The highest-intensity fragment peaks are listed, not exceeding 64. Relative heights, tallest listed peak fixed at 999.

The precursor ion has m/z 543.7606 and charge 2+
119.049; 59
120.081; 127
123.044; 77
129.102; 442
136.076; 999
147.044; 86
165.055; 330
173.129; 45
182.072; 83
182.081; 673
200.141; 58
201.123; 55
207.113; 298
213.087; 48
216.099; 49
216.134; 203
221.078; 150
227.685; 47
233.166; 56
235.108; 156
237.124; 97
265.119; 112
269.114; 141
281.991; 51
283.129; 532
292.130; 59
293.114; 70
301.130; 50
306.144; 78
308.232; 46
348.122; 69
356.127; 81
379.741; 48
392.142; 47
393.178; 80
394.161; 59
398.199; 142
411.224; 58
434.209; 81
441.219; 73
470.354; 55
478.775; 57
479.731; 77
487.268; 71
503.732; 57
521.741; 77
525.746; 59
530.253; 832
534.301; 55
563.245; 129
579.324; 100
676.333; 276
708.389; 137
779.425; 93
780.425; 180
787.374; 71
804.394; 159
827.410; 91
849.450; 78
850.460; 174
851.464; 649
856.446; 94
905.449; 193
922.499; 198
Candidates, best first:
* SKMSELQTY	99%
Molecular formula: C46H75N11O17S
Monoisotopic mass: 1085.5063 Da
Error: +0.3 ppm
Bonds covered: 6 of 8
Observed mass: 1085.507 Da
Assignments:
136.076,imm. Y
182.081,y1+
216.134,b2+
265.119,y2-H2O+
283.129,y2+
348.122,internal-MSE
393.178,y3-H2O+
394.161,y3-NH3+
434.209,b4+
563.245,b5+
676.333,b6+
787.374,b7-NH3+
804.394,b7+
905.449,b8+

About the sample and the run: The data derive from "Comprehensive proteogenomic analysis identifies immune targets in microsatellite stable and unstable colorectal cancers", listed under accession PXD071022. The sample originates from Homo sapiens. Sample details: material: primary tumor tissue (colon); clinical group: colorectal adenocarcinoma; extract: HLA class I peptides (W6/32 immunoprecipitation). The peptides were measured without protease digestion. The mass spectrometer used for acquisition was Orbitrap Ascend.